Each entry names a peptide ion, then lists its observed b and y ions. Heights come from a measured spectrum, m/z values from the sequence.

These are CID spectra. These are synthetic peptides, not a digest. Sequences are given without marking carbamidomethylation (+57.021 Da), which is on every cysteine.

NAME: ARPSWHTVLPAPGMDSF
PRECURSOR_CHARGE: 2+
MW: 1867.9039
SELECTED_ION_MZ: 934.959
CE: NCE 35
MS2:
m/z 1048.569, intensità 999 (b9) / m/z 653.260, intensità 934 (y6) / m/z 821.350, intensità 761 (y8) / m/z 821.390, intensità 761 (y15 2+) / m/z 1216.659, intensità 672 (b11) /
m/z 808.904, intensità 284 (b15 2+) / m/z 836.416, intensità 88 (b7) / m/z 735.369, intensità 83 (b6) / m/z 724.297, intensità 77 (y7) / m/z 751.390, intensità 75 (b14 2+) /
m/z 852.420, intensità 73 (b16 2+) / m/z 1641.773, intensità 66 (y15) / m/z 899.441, intensità 46 (y16 2+) / m/z 1145.621, intensità 46 (b10) / m/z 1271.609, intensità 38 (y12) /
m/z 598.310, intensità 37 (b5) / m/z 685.870, intensità 31 (b13 2+) / m/z 1134.550, intensità 29 (y11) / m/z 1370.733, intensità 25 (b13) / m/z 636.308, intensità 24 (y12 2+) /
m/z 729.348, intensità 22 (y13 2+) / m/z 657.359, intensità 21 (b12 2+) / m/z 499.186, intensità 18 (y4) / m/z 1033.502, intensità 17 (y10) / m/z 608.833, intensità 17 (b11 2+) /
m/z 468.246, intensità 13 (b8 2+) / m/z 1313.711, intensità 12 (b12) / m/z 573.314, intensità 11 (b10 2+) / m/z 412.230, intensità 11 (b4) / m/z 556.207, intensità 8 (y5) /
m/z 1457.688, intensità 5 (y13) / m/z 368.145, intensità 3 (y3) / m/z 1544.720, intensità 3 (y14) / m/z 1501.773, intensità 3 (b14) / m/z 325.198, intensità 3 (b3) /
m/z 1616.800, intensità 2 (b15) / m/z 935.485, intensità 1 (b8) / m/z 934.434, intensità 1 (y9)
$$$$

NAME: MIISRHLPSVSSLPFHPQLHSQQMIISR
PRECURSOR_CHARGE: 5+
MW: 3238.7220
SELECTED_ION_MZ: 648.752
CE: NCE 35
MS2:
m/z 797.086, intensità 999 (y21 3+) / m/z 851.492, intensità 587 (b7) / m/z 909.975, intensità 515 (y15 2+) / m/z 719.385, intensità 447 (y12 2+) / m/z 702.702, intensità 402 (y18 3+) /
m/z 426.250, intensità 265 (b7 2+) / m/z 445.248, intensità 256 (b4) / m/z 606.986, intensità 256 (y15 3+) / m/z 738.408, intensità 253 (b6) / m/z 735.725, intensità 207 (y19 3+) /
m/z 619.360, intensità 197 (y5) / m/z 601.349, intensità 150 (b5) / m/z 764.735, intensità 150 (y20 3+) / m/z 747.418, intensità 132 (y6) / m/z 374.213, intensità 128 (y6 2+) /
m/z 518.292, intensità 117 (b9 2+) / m/z 369.708, intensità 104 (b6 2+) / m/z 759.927, intensità 102 (b14 2+) / m/z 760.081, intensità 102 (b20 3+) / m/z 375.235, intensità 102 (y3) /
m/z 488.319, intensità 101 (y4) / m/z 574.635, intensità 100 (y14 3+) / m/z 789.091, intensità 99 (b21 3+) / m/z 787.915, intensità 93 (y13 2+) / m/z 711.400, intensità 89 (b13 2+) /
m/z 901.990, intensità 80 (b16 2+) / m/z 833.461, intensità 73 (b15 2+) / m/z 567.826, intensità 67 (b10 2+) / m/z 1010.033, intensità 65 (y17 2+) / m/z 474.603, intensità 65 (b13 3+) /
m/z 474.776, intensità 65 (b8 2+) / m/z 714.394, intensità 63 (b19 3+) / m/z 874.464, intensità 56 (b23 3+) / m/z 1053.549, intensità 54 (y18 2+) / m/z 1103.083, intensità 53 (y19 2+) /
m/z 550.287, intensità 51 (y9 2+) / m/z 880.467, intensità 45 (y23 3+) / m/z 875.477, intensità 42 (y7) / m/z 966.517, intensità 42 (y16 2+) / m/z 611.342, intensità 41 (b11 2+) /
m/z 831.778, intensità 40 (b22 3+) / m/z 245.132, intensità 37 (b2) / m/z 525.612, intensità 36 (y13 3+) / m/z 861.449, intensità 33 (y14 2+) / m/z 670.859, intensità 33 (y11 2+) /
m/z 447.575, intensità 31 (y11 3+) / m/z 262.151, intensità 31 (y2) / m/z 438.242, intensità 30 (y7 2+) / m/z 962.509, intensità 28 (y8) / m/z 673.691, intensità 21 (y17 3+) /
m/z 1146.599, intensità 20 (y20 2+) / m/z 358.216, intensità 19 (b3) / m/z 404.889, intensità 19 (y10 3+) / m/z 1099.568, intensità 18 (y9) / m/z 1437.763, intensità 15 (y12) /
m/z 1071.088, intensità 14 (b19 2+) / m/z 367.194, intensità 14 (y9 3+) / m/z 436.908, intensità 13 (b12 3+) / m/z 950.517, intensità 13 (b17 2+) / m/z 955.839, intensità 12 (b25 3+) /
m/z 948.545, intensità 11 (b8) / m/z 961.512, intensità 11 (y25 3+) / m/z 1014.546, intensità 10 (b18 2+) / m/z 301.178, intensità 10 (b5 2+) / m/z 310.183, intensità 9 (y5 2+) /
m/z 1022.544, intensità 9 (b27 3+) / m/z 1035.577, intensità 8 (b9) / m/z 1139.618, intensità 7 (b20 2+) / m/z 999.206, intensità 6 (y26 3+) / m/z 1212.652, intensità 6 (y10) /
m/z 1134.645, intensità 3 (b10) / m/z 932.501, intensità 3 (y24 3+) / m/z 316.853, intensità 3 (b8 3+) / m/z 1421.793, intensità 2 (b13) / m/z 993.533, intensità 2 (b26 3+) /
m/z 1195.126, intensità 2 (y21 2+) / m/z 188.121, intensità 1 (y3 2+) / m/z 1340.710, intensità 1 (y11)
$$$$

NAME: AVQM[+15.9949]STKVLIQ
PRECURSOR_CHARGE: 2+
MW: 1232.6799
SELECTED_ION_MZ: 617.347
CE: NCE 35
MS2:
m/z 1087.618, intensità 999 (b10) / m/z 974.534, intensità 657 (b9) / m/z 532.294, intensità 628 (y9 2+) / m/z 544.313, intensità 470 (b10 2+) / m/z 600.408, intensità 293 (y5) /
m/z 260.160, intensità 259 (y2) / m/z 487.771, intensità 223 (b9 2+) / m/z 861.450, intensità 211 (b8) / m/z 472.313, intensità 156 (y4) / m/z 762.381, intensità 147 (b7) /
m/z 634.286, intensità 146 (b6) / m/z 788.488, intensità 138 (y7) / m/z 533.239, intensità 135 (b5) / m/z 701.456, intensità 118 (y6) / m/z 935.523, intensità 115 (y8) /
m/z 446.207, intensità 89 (b4) / m/z 373.245, intensità 68 (y3) / m/z 581.829, intensità 68 (y10 2+) / m/z 299.171, intensità 50 (b3) / m/z 1063.582, intensità 18 (y9) /
m/z 431.229, intensità 13 (b8 2+) / m/z 468.265, intensità 9 (y8 2+) / m/z 381.694, intensità 8 (b7 2+) / m/z 351.231, intensità 3 (y6 2+) / m/z 300.708, intensità 3 (y5 2+)
$$$$

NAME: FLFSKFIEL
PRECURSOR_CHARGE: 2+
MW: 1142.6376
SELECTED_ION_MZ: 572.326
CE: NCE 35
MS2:
m/z 883.492, intensità 999 (y7) / m/z 883.508, intensità 999 (b7) / m/z 261.145, intensità 308 (y2) / m/z 261.160, intensità 308 (b2) / m/z 1012.550, intensità 201 (b8) /
m/z 506.779, intensità 198 (b8 2+) / m/z 736.424, intensità 144 (y6) / m/z 408.228, intensità 58 (b3) / m/z 623.355, intensità 44 (b5) / m/z 442.250, intensità 43 (y7 2+) /
m/z 442.257, intensità 43 (b7 2+) / m/z 649.392, intensità 40 (y5) / m/z 521.297, intensità 34 (y4) / m/z 495.260, intensità 30 (b4) / m/z 770.424, intensità 29 (b6) /
m/z 374.229, intensità 18 (y3) / m/z 498.792, intensità 15 (y8 2+) / m/z 996.576, intensità 13 (y8) / m/z 312.181, intensità 1 (b5 2+)
$$$$

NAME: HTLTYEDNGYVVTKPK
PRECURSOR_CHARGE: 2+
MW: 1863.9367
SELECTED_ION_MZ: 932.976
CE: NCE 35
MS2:
m/z 860.378, intensità 999 (b7) / m/z 1005.573, intensità 889 (y9) / m/z 1392.643, intensità 752 (b12) / m/z 1626.837, intensità 745 (y14) / m/z 864.446, intensità 624 (y15 2+) /
m/z 1513.753, intensità 582 (y13) / m/z 1621.786, intensità 528 (b14) / m/z 1249.642, intensità 496 (y11) / m/z 1293.575, intensità 493 (b11) / m/z 1120.600, intensità 443 (y10) /
m/z 813.922, intensità 380 (y14 2+) / m/z 1493.691, intensità 353 (b13) / m/z 1412.706, intensità 340 (y12) / m/z 745.352, intensità 280 (b6) / m/z 572.377, intensità 266 (y5) /
m/z 1194.506, intensità 248 (b10) / m/z 473.308, intensità 193 (y4) / m/z 671.445, intensità 186 (y6) / m/z 891.530, intensità 173 (y8) / m/z 974.421, intensità 171 (b8) /
m/z 372.261, intensità 125 (y3) / m/z 616.309, intensità 104 (b5) / m/z 1031.443, intensità 92 (b9) / m/z 757.380, intensità 72 (y13 2+) / m/z 706.856, intensità 67 (y12 2+) /
m/z 1727.885, intensità 54 (y15) / m/z 647.291, intensità 41 (b11 2+) / m/z 834.508, intensità 39 (y7) / m/z 352.198, intensità 38 (b3) / m/z 747.349, intensità 28 (b13 2+) /
m/z 516.225, intensità 14 (b9 2+) / m/z 453.246, intensità 13 (b4) / m/z 503.290, intensità 9 (y9 2+)
$$$$

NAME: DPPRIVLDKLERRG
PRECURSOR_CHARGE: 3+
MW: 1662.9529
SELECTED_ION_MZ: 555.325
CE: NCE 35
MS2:
m/z 517.284, intensità 999 (y4) / m/z 379.735, intensità 46 (y6 2+) / m/z 726.444, intensità 27 (y12 2+) / m/z 791.477, intensità 12 (b7) / m/z 194.624, intensità 7 (y3 2+) /
m/z 543.325, intensità 7 (y9 2+) / m/z 906.504, intensità 6 (b8) / m/z 466.241, intensità 4 (b4) / m/z 453.756, intensità 3 (b8 2+) / m/z 388.242, intensità 2 (y3) /
m/z 677.917, intensità 2 (y11 2+) / m/z 678.393, intensità 2 (b6) / m/z 213.087, intensità 2 (b2) / m/z 493.791, intensità 2 (y8 2+) / m/z 437.249, intensità 1 (y7 2+) /
m/z 599.867, intensità 1 (y10 2+) / m/z 638.867, intensità 1 (b11 2+) / m/z 396.242, intensità 1 (b7 2+) / m/z 1276.726, intensità 1 (b11) / m/z 630.368, intensità 1 (y5) /
m/z 315.688, intensità 1 (y5 2+) / m/z 310.140, intensità 1 (b3) / m/z 574.345, intensità 1 (b10 2+) / m/z 758.463, intensità 1 (y6) / m/z 232.140, intensità 1 (y2) /
m/z 716.917, intensità 1 (b12 2+) / m/z 579.325, intensità 1 (b5) / m/z 259.146, intensità 1 (y4 2+) / m/z 1085.643, intensità 1 (y9) / m/z 1034.599, intensità 1 (b9) /
m/z 873.490, intensità 1 (y7) / m/z 290.166, intensità 1 (b5 2+)
$$$$

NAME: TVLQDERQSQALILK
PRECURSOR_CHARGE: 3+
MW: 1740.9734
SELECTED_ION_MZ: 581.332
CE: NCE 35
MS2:
m/z 771.436, intensità 999 (y13 2+) / m/z 714.894, intensità 137 (y12 2+) / m/z 772.493, intensità 95 (y7) / m/z 650.865, intensità 66 (y11 2+) / m/z 201.123, intensità 47 (b2) /
m/z 593.297, intensità 40 (b10 2+) / m/z 593.351, intensità 40 (y10 2+) / m/z 557.293, intensità 33 (b5) / m/z 557.402, intensità 33 (y5) / m/z 529.267, intensità 18 (b9 2+) /
m/z 685.357, intensità 15 (b12 2+) / m/z 685.461, intensità 15 (y6) / m/z 485.751, intensità 12 (b8 2+) / m/z 741.899, intensità 12 (b13 2+) / m/z 820.970, intensità 10 (y14 2+) /
m/z 314.207, intensità 10 (b3) / m/z 798.441, intensità 8 (b14 2+) / m/z 686.336, intensità 7 (b6) / m/z 442.266, intensità 6 (b4) / m/z 628.815, intensità 5 (b11 2+) /
m/z 421.722, intensità 4 (b7 2+) / m/z 373.281, intensità 4 (y3) / m/z 900.551, intensità 4 (y8) / m/z 260.197, intensità 4 (y2) / m/z 386.750, intensità 2 (y7 2+) /
m/z 842.437, intensità 1 (b7) / m/z 970.495, intensità 1 (b8) / m/z 450.779, intensità 1 (y8 2+) / m/z 279.205, intensità 1 (y5 2+) / m/z 1056.652, intensità 1 (y9) /
m/z 343.234, intensità 1 (y6 2+) / m/z 187.144, intensità 1 (y3 2+) / m/z 1057.527, intensità 1 (b9) / m/z 1256.623, intensità 1 (b11)
$$$$

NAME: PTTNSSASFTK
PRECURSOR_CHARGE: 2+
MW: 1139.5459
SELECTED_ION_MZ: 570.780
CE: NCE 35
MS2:
m/z 553.298, intensità 999 (y5) / m/z 942.453, intensità 587 (y9) / m/z 1043.500, intensità 182 (y10) / m/z 841.405, intensità 180 (y8) / m/z 727.362, intensità 170 (y7) /
m/z 640.330, intensità 140 (y6) / m/z 482.261, intensità 92 (y4) / m/z 199.108, intensità 87 (b2) / m/z 414.198, intensità 49 (b4) / m/z 395.229, intensità 49 (y3) /
m/z 248.160, intensità 48 (y2) / m/z 501.230, intensità 37 (b5) / m/z 994.448, intensità 20 (b10) / m/z 893.400, intensità 18 (b9) / m/z 522.254, intensità 14 (y10 2+) /
m/z 421.206, intensità 13 (y8 2+) / m/z 471.730, intensità 13 (y9 2+) / m/z 300.155, intensità 11 (b3) / m/z 746.332, intensità 8 (b8) / m/z 659.299, intensità 6 (b7) /
m/z 588.262, intensità 5 (b6) / m/z 364.185, intensità 3 (y7 2+) / m/z 277.153, intensità 1 (y5 2+)
$$$$

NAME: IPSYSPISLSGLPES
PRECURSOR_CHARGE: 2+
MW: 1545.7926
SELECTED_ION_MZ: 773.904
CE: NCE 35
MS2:
m/z 1215.662, intensità 999 (b12) / m/z 332.145, intensità 413 (y3) / m/z 958.524, intensità 162 (b9) / m/z 758.408, intensità 121 (b7) / m/z 589.283, intensità 112 (y6) /
m/z 789.399, intensità 68 (y8) / m/z 1045.556, intensità 61 (b10) / m/z 999.536, intensità 50 (y10) / m/z 1102.578, intensità 35 (b11) / m/z 548.271, intensità 29 (b5) /
m/z 502.251, intensità 25 (y5) / m/z 702.367, intensità 22 (y7) / m/z 845.440, intensità 19 (b8) / m/z 445.229, intensità 17 (y4) / m/z 1086.568, intensità 14 (y11) /
m/z 461.239, intensità 10 (b4) / m/z 235.092, intensità 3 (y2) / m/z 1249.631, intensità 3 (y12) / m/z 645.324, intensità 2 (b6) / m/z 902.483, intensità 2 (y9) /
m/z 298.176, intensità 1 (b3) / m/z 1441.757, intensità 1 (b14) / m/z 1312.715, intensità 1 (b13) / m/z 1336.663, intensità 1 (y13) / m/z 1433.716, intensità 1 (y14)
$$$$

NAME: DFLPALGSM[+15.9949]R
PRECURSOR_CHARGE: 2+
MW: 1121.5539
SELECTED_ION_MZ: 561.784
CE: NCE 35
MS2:
m/z 747.382, intensità 999 (y7) / m/z 374.195, intensità 394 (y7 2+) / m/z 376.187, intensità 332 (b3) / m/z 263.103, intensità 282 (b2) / m/z 430.737, intensità 222 (y8 2+) /
m/z 466.208, intensità 173 (y4) / m/z 657.361, intensità 133 (b6) / m/z 544.277, intensità 131 (b5) / m/z 860.466, intensità 51 (y8) / m/z 579.292, intensità 48 (y5) /
m/z 409.186, intensità 27 (y3) / m/z 650.329, intensità 26 (y6) / m/z 714.382, intensità 24 (b7) / m/z 504.271, intensità 23 (y9 2+) / m/z 473.239, intensità 21 (b4) /
m/z 175.119, intensità 16 (y1) / m/z 948.450, intensità 12 (b9) / m/z 322.154, intensità 9 (y2) / m/z 801.414, intensità 8 (b8) / m/z 325.668, intensità 4 (y6 2+) /
m/z 290.150, intensità 4 (y5 2+)
$$$$

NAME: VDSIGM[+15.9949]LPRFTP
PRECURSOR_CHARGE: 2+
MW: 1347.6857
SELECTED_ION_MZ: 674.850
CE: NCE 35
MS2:
m/z 617.318, intensità 999 (b11 2+) / m/z 617.341, intensità 999 (y5) / m/z 1233.630, intensità 146 (b11) / m/z 934.482, intensità 122 (y8) / m/z 732.360, intensità 84 (b7) /
m/z 567.802, intensità 82 (y10 2+) / m/z 730.425, intensità 48 (y6) / m/z 566.795, intensità 47 (b10 2+) / m/z 1132.582, intensità 36 (b10) / m/z 619.276, intensità 30 (b6) /
m/z 877.460, intensità 25 (y7) / m/z 1134.598, intensità 15 (y10) / m/z 524.286, intensità 14 (y9 2+) / m/z 415.219, intensità 14 (b4) / m/z 520.288, intensità 13 (y4) /
m/z 302.135, intensità 13 (b3) / m/z 1047.566, intensità 13 (y9) / m/z 985.514, intensità 12 (b9) / m/z 217.118, intensità 11 (y2) / m/z 472.240, intensità 8 (b5) /
m/z 829.412, intensità 7 (b8) / m/z 215.103, intensità 7 (b2) / m/z 493.260, intensità 6 (b9 2+) / m/z 625.316, intensità 6 (y11 2+) / m/z 467.744, intensità 3 (y8 2+) /
m/z 364.187, intensità 2 (y3) / m/z 439.234, intensità 2 (y7 2+) / m/z 1249.625, intensità 1 (y11) / m/z 365.716, intensità 1 (y6 2+)
$$$$